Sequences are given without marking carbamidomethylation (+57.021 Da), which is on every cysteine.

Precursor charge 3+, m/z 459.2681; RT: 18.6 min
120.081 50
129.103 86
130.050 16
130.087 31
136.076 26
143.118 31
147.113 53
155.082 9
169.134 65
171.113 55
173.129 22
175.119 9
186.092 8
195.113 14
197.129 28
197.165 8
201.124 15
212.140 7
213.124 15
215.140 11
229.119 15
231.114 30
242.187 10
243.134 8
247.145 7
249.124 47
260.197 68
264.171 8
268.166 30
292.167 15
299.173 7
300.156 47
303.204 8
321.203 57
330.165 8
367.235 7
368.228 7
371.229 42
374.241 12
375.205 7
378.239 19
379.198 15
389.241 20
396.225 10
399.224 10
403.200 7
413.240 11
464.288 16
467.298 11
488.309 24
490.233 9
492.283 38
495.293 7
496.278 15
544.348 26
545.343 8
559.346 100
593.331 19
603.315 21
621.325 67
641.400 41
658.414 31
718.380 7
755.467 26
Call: KYSLEPVAVELK
Certainty: secure
Modifications: none
Species: Homo sapiens
Neutral mass: 1374.782 Da
Order not fixed by the main ion series: K1-Y2
Peak annotations:
129.10  y1-H2O
130.09  y1-NH3
136.08  Y immonium
143.12  VA-CO internal
147.11  y1
169.13  PV-CO internal
171.11  VA internal
173.13  SL-CO internal
197.13  PV internal
201.12  SL internal
215.14  LE-CO internal
229.12  VE internal
242.19  y2-H2O
243.13  LE internal
260.20  y2
264.17  a2
268.17  PVA internal
292.17  b2
300.16  AVE internal
330.17  SLE internal
367.24  PVAV internal
371.23  y3-H2O
378.24  y7 2+
379.20  b3
389.24  y3
399.22  VAVE internal
413.24  AVEL internal
464.29  a4
488.31  y4
492.28  b4
496.28  PVAVE internal
559.35  y5
593.33  a5
603.32  b5-H2O
621.33  b5
658.41  y6
718.38  b6
755.47  y7

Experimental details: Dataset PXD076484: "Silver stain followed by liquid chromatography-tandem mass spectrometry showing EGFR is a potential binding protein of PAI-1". The sample was obtained from Homo sapiens. Enzymatic digestion was performed using trypsin. Spectra were acquired by HCD fragmentation; the instrument was Q Exactive Plus.